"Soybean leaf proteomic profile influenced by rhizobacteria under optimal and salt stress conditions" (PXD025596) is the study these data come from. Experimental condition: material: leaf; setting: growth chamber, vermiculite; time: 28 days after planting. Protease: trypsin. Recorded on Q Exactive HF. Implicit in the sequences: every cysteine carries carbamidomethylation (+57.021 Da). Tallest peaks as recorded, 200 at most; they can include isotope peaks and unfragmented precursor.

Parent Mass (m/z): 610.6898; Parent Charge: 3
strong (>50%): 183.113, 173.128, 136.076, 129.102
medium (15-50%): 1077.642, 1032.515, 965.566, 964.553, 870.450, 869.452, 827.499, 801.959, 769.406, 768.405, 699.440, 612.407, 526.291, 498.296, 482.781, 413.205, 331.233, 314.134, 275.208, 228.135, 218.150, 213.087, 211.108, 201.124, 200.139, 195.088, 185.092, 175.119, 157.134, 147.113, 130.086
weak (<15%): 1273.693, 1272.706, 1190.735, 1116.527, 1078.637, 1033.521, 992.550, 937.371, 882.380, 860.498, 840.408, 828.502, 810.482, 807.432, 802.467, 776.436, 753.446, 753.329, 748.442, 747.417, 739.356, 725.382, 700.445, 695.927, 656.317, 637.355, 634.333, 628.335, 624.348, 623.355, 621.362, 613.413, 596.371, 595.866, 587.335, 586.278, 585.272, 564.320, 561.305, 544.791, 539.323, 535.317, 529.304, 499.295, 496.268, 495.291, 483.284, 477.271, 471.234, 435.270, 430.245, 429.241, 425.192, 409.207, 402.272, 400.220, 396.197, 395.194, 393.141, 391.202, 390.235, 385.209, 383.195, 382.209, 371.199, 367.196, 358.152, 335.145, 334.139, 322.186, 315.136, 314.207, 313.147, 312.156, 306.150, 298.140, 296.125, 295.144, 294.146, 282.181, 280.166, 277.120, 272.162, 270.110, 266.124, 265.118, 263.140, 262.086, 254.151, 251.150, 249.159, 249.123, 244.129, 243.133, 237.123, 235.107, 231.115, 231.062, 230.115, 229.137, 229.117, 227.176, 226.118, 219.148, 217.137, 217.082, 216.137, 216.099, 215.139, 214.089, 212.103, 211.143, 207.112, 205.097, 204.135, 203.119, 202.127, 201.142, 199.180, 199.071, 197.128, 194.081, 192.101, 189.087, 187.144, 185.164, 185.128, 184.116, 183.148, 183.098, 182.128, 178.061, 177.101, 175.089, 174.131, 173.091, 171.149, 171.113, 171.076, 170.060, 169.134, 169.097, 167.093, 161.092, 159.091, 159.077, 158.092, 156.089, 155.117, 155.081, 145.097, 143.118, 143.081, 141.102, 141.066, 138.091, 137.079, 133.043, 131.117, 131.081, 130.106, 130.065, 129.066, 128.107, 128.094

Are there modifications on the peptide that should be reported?
No, there is none to report.

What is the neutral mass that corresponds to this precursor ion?
Mass (neutral) 1829.048 Da, computed as (m/z − 1.00728) × 3.

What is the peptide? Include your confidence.
LNPDTVLLHQSPLALAK (very strong)

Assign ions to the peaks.
y1 (147.113); y2 (218.150); y3 (331.233); y4 (402.272); y6 (612.407); y7 (699.440); y8 (827.499); y9 (964.553); y9++ (482.781); y10 (1077.642); y10++ (539.323); y11 (1190.735); y11++ (595.866); y13++ (695.927); y14++ (753.446); y15++ (801.959); b2 (228.135); y1-H2O (129.102); y1-NH3 (130.086); y2-NH3 (201.124); y3-NH3 (314.207); y8-NH3 (810.482); b2-NH3 (211.108); a2 (200.139); internal PLA (282.181); internal PDT-H2O (296.125); internal PDT (314.134); internal PDTV (413.205); internal PDTVL (526.291); y1-H2O 13C (130.106); a2 13C (201.142); y2-NH3 13C (202.127); b2 13C (229.137); internal PDT 13C (315.136); y9++ 13C (483.284); y11++ 13C (596.371); y6 13C (613.413); y7 13C (700.445); y15++ 13C (802.467); y8 13C (828.502); y10 13C (1078.637)

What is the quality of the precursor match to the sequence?
A theoretical m/z of 610.6876 puts the error at +3.5 ppm.

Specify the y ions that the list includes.
y1, y2, y3, y4, y6, y7, y8, y9, y10, y11, y13, y14 and y15.